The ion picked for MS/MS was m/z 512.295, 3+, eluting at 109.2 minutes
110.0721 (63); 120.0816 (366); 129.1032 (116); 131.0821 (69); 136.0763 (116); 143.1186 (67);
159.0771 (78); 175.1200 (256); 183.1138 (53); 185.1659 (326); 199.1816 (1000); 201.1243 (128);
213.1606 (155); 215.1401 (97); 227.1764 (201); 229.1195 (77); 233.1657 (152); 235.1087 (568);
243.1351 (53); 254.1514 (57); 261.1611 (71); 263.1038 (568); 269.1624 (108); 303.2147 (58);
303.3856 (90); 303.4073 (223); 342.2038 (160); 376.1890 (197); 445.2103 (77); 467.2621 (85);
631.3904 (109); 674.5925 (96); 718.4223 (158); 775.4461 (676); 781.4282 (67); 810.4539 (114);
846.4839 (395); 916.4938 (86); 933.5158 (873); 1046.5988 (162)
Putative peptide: LIDFLSAGSTNLKR (prob. 99%)
Precursor neutral mass: 1533.863 Da | Residues whose order the peaks leave open: T10-L12
Marked peaks: 120.0816 (immonium F); 131.0821 (internal SA-CO); 159.0771 (internal SA); 175.1200 (y1); 183.1138 (internal LS-H2O); 199.1816 (a2); 201.1243 (internal LS); 227.1764 (b2); 229.1195 (internal ID); 233.1657 (internal FL-CO); 235.1087 (internal DF-CO); 261.1611 (internal FL); 263.1038 (internal DF); 303.2147 (y2); 342.2038 (b3); 376.1890 (internal IDF); 467.2621 (y9++); 631.3904 (y5); 718.4223 (y6); 775.4461 (y7); 846.4839 (y8); 916.4938 (y9-NH3); 933.5158 (y9); 1046.5988 (y10)

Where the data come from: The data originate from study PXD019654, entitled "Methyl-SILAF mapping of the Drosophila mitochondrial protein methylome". Source species: Drosophila melanogaster. Protease used: trypsin. The technique used to fragment the peptides was HCD.